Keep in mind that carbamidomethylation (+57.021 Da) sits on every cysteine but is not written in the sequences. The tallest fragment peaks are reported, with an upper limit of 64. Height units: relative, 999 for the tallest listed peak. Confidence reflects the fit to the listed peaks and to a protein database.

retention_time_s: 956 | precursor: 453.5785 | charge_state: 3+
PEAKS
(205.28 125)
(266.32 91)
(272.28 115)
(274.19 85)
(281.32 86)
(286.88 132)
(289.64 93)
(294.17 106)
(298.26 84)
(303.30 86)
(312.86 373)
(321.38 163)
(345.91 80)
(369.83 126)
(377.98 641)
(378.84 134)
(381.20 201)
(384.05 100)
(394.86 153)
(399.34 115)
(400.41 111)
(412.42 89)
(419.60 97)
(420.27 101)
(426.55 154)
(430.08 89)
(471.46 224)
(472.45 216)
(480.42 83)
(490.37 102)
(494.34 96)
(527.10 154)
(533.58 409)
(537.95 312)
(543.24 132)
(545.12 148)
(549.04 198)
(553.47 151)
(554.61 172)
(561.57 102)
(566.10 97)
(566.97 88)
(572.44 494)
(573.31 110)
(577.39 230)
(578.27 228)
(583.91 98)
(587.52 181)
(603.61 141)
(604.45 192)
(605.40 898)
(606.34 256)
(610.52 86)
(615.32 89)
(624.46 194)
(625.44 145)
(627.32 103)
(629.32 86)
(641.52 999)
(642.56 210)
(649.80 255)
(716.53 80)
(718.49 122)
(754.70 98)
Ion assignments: 490.37 is y(4); 605.40 is y(5) +D; 718.49 is y(6) +L; 641.52 is b(6); 321.38 is b(6)^2; 377.98 is b(7)^2 +L; 606.34 is y(5) 13C; 642.56 is b(6) 13C
Assignment: QETGKPLDETLK (50%)
Measured neutral mass: 1357.714 Da

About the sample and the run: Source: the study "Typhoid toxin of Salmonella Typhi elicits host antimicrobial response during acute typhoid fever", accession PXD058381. Species sampled: Homo sapiens. enzyme=trypsin. MS instrument: LTQ Orbitrap Elite | fragmentation: CID. Expect fragment mass errors of up to 0.5 m/z.